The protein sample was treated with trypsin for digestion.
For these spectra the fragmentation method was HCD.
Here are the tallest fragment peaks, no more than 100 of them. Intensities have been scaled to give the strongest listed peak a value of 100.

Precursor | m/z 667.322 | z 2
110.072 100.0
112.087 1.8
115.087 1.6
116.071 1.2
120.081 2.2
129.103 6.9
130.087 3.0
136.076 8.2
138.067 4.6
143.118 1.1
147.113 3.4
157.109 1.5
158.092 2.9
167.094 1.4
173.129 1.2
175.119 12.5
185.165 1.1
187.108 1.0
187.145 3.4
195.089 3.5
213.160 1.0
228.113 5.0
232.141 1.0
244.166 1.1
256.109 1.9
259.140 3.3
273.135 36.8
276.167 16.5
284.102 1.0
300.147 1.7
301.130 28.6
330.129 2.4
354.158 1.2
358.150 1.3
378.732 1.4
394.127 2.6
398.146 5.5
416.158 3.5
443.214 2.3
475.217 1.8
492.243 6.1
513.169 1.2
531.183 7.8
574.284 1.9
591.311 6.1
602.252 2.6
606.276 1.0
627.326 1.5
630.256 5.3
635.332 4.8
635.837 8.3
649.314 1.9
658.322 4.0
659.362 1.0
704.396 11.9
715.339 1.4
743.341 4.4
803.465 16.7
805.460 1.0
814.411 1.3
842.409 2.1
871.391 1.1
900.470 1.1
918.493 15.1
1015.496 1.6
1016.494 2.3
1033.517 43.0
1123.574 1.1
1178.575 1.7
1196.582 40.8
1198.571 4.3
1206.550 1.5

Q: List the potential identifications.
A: HYDDVLVSETR
Probability correct: 99%

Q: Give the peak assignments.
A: imm(H) 110.072, imm(R-NH3) 112.087, imm(Y) 136.076, y1-H2O 157.109, y1-NH3 158.092, y1 175.119, int VL-CO 185.165, int VS 187.108, int VL 213.160, y2-NH3 259.140, a2 273.135, y2 276.167, b2 301.130, int DDV 330.129, int YDD 394.127, b3-H2O 398.146, b3 416.158, int DDVL 443.214, y4-NH3 475.217, y4 492.243, b4-H2O 513.169, b4 531.183, y5-NH3 574.284, y5 591.311, b5 630.256, prec-H2O²⁺ 658.322, y6 704.396, a6 715.339, b6 743.341, y7 803.465, a7 814.411, b7 842.409, y8 918.493, y9-NH3 1016.494, y9 1033.517, y10-H2O 1178.575, y10 1196.582

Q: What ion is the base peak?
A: The peak at m/z 110.072 is the ion imm(H), which here means the immonium ion of histidine.

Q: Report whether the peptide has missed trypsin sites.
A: No, none.

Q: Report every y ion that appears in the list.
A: y1, y2, y4, y5, y6, y7, y8, y9 and y10.

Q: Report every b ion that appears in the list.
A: b2, b3, b4, b5, b6 and b7.